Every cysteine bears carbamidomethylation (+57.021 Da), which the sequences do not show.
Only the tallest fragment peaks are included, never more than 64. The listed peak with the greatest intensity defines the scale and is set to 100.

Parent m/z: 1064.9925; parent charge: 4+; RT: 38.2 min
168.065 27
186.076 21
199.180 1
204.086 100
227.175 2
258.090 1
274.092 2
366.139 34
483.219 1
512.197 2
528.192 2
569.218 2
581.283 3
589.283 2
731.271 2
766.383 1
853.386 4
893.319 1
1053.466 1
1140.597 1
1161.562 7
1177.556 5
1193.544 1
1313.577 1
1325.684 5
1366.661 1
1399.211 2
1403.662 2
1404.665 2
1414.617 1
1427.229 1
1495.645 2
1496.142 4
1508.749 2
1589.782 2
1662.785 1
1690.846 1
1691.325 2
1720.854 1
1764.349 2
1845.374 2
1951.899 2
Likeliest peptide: no reliable match

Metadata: Digestion enzyme: trypsin. Fragmented using HCD.